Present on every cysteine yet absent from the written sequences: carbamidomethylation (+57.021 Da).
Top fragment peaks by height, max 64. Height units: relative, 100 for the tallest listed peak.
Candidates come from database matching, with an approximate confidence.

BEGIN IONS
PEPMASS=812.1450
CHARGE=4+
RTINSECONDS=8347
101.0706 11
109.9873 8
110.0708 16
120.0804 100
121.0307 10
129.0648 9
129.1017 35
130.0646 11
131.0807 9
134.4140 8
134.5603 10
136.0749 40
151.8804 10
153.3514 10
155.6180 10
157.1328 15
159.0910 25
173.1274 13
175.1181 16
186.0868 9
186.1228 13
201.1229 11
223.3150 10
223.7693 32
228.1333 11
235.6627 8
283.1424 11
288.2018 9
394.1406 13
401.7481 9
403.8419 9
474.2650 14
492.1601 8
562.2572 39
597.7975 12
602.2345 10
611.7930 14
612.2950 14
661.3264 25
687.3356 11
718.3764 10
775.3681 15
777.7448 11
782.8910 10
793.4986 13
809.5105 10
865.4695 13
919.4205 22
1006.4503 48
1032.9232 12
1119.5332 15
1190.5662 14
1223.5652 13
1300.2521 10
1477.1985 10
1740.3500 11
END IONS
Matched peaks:
mz,ion
175.1181,y1 +R
288.2018,y2 +L
474.2650,y4 +GE
775.3681,y6 +WD
919.4205,y8 +GS
1006.4503,y9 +S
1119.5332,y10 +L
1190.5662,y11 +A
562.2572,b10²⁺
611.7930,b11²⁺ +V
661.3264,b12²⁺ +V
173.1274,internal LS-CO
186.0868,internal GQ
201.1229,internal LS
101.0706,Q immonium
110.0708,H immonium
120.0804,F immonium
159.0910,W immonium
612.2950,b11²⁺+i
Sequences that fit:
  LTGHSHFVEDVVLSSDGQFALSGSWDGELR (confidence 0.90)
Theoretical neutral mass: 3244.5425 Da | Error: +2.6 ppm | Matched intensity: 48% | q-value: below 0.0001 | Order not fixed by the main ion series: L1-D10, L13-F19, G23-S24, W25-D26, G27-E28

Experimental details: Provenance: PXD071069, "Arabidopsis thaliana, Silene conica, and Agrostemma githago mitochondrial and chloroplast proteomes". The study asks how loss of mitochondrial tRNA and ribosomal protein genes has reshaped the mitochondrial translation machinery, by comparing proteomes of purified mitochondria, purified chloroplasts and total leaf tissue across flowering plants with different mitochondrial gene content. Two biological replicates were taken per species and sample type. This subset holds the Arabidopsis thaliana purified chloroplast replicates. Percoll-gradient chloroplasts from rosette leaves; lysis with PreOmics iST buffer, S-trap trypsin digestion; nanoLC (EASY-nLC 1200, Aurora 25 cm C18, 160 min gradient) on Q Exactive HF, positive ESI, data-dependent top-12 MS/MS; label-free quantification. The sample: organism: Arabidopsis thaliana; strain: Col-0; material: purified chloroplasts from rosette leaves; time: about 9 weeks after sowing; medium: potting mix, short day (10 h light); extract: PreOmics iST lysis, S-trap tryptic digest. Cleaved with trypsin. Recorded with HCD fragmentation (instrument: Q Exactive HF).